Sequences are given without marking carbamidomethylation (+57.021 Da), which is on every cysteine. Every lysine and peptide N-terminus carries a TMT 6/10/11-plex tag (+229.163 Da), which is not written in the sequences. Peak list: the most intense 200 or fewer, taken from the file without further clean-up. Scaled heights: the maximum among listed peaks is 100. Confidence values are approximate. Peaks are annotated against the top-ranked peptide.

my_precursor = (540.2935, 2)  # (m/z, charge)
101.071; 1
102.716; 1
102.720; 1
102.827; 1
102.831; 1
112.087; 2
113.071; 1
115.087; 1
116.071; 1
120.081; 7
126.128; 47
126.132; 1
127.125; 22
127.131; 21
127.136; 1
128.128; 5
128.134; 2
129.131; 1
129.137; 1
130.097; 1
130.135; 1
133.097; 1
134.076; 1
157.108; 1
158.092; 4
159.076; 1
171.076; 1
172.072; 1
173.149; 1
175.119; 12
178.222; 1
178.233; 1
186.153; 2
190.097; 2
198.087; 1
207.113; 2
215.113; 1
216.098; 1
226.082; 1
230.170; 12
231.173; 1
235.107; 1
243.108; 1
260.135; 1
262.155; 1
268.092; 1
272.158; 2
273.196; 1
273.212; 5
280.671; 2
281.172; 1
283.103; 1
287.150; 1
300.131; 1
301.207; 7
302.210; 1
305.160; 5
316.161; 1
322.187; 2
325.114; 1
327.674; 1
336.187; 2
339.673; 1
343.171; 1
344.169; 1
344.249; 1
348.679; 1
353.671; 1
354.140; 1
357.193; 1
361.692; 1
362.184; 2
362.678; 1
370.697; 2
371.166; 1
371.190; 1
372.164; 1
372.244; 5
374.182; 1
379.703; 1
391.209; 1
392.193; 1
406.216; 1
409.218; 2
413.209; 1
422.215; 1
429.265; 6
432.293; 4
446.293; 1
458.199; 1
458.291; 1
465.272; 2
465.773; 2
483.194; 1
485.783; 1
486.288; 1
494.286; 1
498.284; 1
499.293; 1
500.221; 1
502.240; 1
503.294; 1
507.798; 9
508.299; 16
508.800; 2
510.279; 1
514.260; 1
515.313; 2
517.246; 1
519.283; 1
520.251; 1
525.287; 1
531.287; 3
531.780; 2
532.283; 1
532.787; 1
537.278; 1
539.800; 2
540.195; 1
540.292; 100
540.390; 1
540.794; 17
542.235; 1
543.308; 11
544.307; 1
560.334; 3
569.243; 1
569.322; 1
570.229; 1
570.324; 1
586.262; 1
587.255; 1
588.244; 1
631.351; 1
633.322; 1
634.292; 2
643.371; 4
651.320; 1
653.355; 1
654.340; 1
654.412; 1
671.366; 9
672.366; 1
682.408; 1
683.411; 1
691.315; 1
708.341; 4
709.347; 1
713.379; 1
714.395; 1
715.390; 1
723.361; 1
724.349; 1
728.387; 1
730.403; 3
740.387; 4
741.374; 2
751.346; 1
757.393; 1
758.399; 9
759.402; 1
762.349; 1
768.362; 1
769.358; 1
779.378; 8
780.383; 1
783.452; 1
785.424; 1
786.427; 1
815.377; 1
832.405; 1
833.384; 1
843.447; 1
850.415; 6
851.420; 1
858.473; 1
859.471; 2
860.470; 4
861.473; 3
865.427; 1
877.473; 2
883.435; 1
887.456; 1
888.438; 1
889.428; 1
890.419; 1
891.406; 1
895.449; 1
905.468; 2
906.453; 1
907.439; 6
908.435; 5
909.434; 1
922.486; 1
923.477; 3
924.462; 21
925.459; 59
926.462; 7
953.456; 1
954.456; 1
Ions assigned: 175.119: y(1), 322.187: y(2), 409.218: y(3), 537.278: y(4), 651.320: y(5), 708.341: y(6), 779.378: y(7), 301.207: b(1), 372.244: b(2), 429.265: b(3), 543.308: b(4), 671.366: b(5), 758.399: b(6), 905.468: b(7), 157.108: y(1)-H2O, 158.092: y(1)-NH3, 305.160: y(2)-NH3, 391.209: y(3)-H2O, 392.193: y(3)-NH3, 520.251: y(4)-NH3, 260.135: y(4)-H2O^2, 634.292: y(5)-NH3, 691.315: y(6)-NH3, 762.349: y(7)-NH3, 653.355: b(5)-H2O, 654.340: b(5)-NH3, 740.387: b(6)-H2O, 741.374: b(6)-NH3, 887.456: b(7)-H2O, 888.438: b(7)-NH3, 273.212: a(1), 344.249: a(2), 515.313: a(4), 643.371: a(5), 730.403: a(6), 877.473: a(7), 531.287: prec-H2O^2, 531.780: prec-NH3^2, 540.292: prec^2, 243.108: internal AGN, 300.131: internal GNQ, 371.166: internal AGNQ, 101.071: immonium Q, 112.087: immonium R-NH3, 120.081: immonium F, 230.170: tag ion, 126.128: tag reporter, 126.132: tag reporter, 127.125: tag reporter, 127.131: tag reporter, 127.136: tag reporter, 128.128: tag reporter, 128.134: tag reporter, 129.131: tag reporter, 129.137: tag reporter, 130.135: tag reporter, 231.173: tag ion iso1, 302.210: b(1) iso1, 532.283: prec-NH3^2 iso1, 540.794: prec^2 iso1, 544.307: b(4) iso1, 672.366: b(5) iso1, 709.347: y(6) iso1, 759.402: b(6) iso1, 780.383: y(7) iso1
Interpretation: AAGNQSFR, probability 0.99
Modified residues: only the fixed ones
Calculated monoisotopic mass: 1078.5722 Da
Explained intensity: 62%
Protein: Mitochondrial import receptor subunit TOM34 (Tomm34, A0A8I6AAW4)
Residues: 14-21
Organism: Rattus norvegicus
Observed mass: 1078.572 Da
Order not shown by the fragments: none

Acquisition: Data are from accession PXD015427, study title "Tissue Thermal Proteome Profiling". Derived from Rattus norvegicus. Thermal proteome profiling is applied to tissues from animals dosed with the histone deacetylase inhibitor panobinostat, and to whole blood, to map proteome-wide thermal stability and organ-specific target and off-target engagement. Samples heated across a temperature range are multiplexed with TMT10 labels, so each run holds several temperature points. Heated tissue or blood lysates processed with modified SP3, trypsin digestion, TMT10 labelling; shotgun LC-MS/MS on Q Exactive and Orbitrap Fusion Lumos. Enzymatic digestion was performed using trypsin. Peptides were fragmented with HCD.